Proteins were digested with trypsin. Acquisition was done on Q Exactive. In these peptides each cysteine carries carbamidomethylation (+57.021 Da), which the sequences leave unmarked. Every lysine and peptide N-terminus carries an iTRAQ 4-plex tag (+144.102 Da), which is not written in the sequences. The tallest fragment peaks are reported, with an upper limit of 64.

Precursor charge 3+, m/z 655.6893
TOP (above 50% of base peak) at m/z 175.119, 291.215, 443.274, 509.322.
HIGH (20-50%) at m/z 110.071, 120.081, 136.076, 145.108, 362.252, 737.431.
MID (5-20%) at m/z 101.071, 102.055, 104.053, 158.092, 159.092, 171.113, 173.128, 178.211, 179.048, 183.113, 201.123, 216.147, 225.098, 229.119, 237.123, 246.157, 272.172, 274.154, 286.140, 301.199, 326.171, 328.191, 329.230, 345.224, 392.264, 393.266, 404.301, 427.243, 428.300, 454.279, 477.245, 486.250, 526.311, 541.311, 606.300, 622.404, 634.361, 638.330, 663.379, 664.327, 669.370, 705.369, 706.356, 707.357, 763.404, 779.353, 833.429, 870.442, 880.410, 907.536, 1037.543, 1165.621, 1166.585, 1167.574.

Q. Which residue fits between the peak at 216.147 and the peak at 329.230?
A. Taking the difference yields 113.083, in agreement with leucine or isoleucine (L/I), residue mass 113.084.

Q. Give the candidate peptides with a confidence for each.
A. ALNPESNTSGLDIFAK (prob. 99%)

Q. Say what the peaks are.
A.
- 291.22: y1 +K
- 362.25: y2 +A
- 509.32: y3 +F
- 622.40: y4 +I
- 737.43: y5 +D
- 907.54: y7 +GL
- 216.15: b1 +A
- 329.23: b2 +L
- 443.27: b3 +N
- 669.37: b5 +PE
- 870.44: b7 +SN
- 345.22: y2-NH3
- 171.11: GL internal
- 201.12: LD-CO internal
- 229.12: LD internal
- 286.14: GLD internal
- 102.06: imm E
- 120.08: imm F
- 145.11: tag ion

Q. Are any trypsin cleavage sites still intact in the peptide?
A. None present.

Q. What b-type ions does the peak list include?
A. b1, b2, b3, b5 and b7.